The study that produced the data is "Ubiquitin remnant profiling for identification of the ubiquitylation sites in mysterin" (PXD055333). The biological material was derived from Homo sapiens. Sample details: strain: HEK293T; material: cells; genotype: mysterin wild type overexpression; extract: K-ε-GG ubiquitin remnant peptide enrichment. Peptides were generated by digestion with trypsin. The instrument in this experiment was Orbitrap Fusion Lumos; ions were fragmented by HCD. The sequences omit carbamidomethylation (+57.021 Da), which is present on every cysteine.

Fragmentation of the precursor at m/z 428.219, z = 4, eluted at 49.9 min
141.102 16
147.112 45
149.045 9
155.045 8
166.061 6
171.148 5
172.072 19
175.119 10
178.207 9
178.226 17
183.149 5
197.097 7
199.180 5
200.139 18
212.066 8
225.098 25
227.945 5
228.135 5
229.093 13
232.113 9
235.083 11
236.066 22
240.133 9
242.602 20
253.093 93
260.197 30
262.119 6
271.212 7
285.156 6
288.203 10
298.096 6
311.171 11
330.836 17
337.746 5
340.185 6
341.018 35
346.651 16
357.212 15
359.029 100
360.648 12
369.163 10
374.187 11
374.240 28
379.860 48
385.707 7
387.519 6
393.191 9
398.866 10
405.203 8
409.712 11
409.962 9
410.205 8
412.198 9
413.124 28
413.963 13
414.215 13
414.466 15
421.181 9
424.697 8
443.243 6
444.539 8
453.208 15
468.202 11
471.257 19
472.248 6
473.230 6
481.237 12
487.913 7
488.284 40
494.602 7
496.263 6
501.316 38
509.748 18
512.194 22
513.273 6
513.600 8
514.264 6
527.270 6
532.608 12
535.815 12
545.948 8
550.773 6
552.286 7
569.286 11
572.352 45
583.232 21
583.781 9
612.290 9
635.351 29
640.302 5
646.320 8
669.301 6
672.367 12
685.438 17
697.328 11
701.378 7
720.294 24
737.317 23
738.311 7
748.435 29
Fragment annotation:
y1: 147.112
a2: 225.098
b2-H2O: 235.083
b2: 253.093
y2: 260.197
y3-NH3: 357.212
b6(2+): 360.648
y3: 374.240
b3: 413.124
int(HCVA): 468.202
y4-NH3: 471.257
y4: 488.284
b4: 512.194
b5: 583.232
y5: 635.351
b6: 720.294
y6: 748.435
Candidate: DHCVAHK[GG]LFNNLK
Probability correct: 0.99
Modified residues: a diglycine remnant of ubiquitin on K7 | Theoretical neutral mass: 1708.8468 Da | Explained intensity: 32% | Cleavages seen: 11 of 12 | Residues the ladder does not order: D1-H2
Likely interfering peptide: GNLANVIR/2 at m/z 428.75, with b2 172.072, y1 175.119, b3 285.156, y2 288.203, y4 501.316, y5 572.352, y6 685.438